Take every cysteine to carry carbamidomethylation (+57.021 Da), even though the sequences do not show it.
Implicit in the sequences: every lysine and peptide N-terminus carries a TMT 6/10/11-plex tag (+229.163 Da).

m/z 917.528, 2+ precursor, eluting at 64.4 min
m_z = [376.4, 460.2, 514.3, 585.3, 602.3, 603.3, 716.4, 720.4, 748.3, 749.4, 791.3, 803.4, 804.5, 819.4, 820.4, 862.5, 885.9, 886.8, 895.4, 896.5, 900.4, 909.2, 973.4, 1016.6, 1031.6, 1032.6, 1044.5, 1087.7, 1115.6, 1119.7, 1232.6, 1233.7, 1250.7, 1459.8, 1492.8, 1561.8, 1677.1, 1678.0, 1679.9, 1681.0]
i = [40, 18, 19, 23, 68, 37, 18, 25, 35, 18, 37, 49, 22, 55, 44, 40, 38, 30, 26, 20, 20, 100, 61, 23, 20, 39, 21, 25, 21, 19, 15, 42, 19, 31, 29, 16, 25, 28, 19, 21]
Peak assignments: {"376.4": "y1+", "602.3": "y3+", "716.4": "y4+", "803.4": "y5+", "514.3": "b3+", "585.3": "b4+", "748.3": "b5+", "819.4": "b6+", "1031.6": "b8+", "1232.6": "b10+", "900.4": "b7-H2O+", "720.4": "a5+", "749.4": "b5+ M+1", "804.5": "y5+ M+1"}
Likeliest peptide: IGNAYAVLSNPEK 99%
Mods: only the fixed ones
Monoisotopic mass: 1833.0402 Da
Share of listed intensity explained: 34%
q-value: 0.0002
Taxon: Mus musculus

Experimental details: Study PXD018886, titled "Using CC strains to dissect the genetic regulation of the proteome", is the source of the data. Organism of origin: Mus musculus. Liver proteomes from male and female mice of 58 Collaborative Cross inbred strains were profiled to study genetic and sex regulation of protein abundance and map protein QTLs. Samples were multiplexed in twelve TMT11plex sets with a pooled reference channel, each fractionated before LC-MS/MS. Sample details: material: liver; strain: Collaborative Cross inbred strains (mixed); mixed: 10 Collaborative Cross mice of both sexes plus pooled reference channel. The sample was digested using trypsin. Mass spectrometer: Orbitrap Fusion Lumos. Fragmentation method: CID. Expect fragment mass errors of up to 0.5 m/z.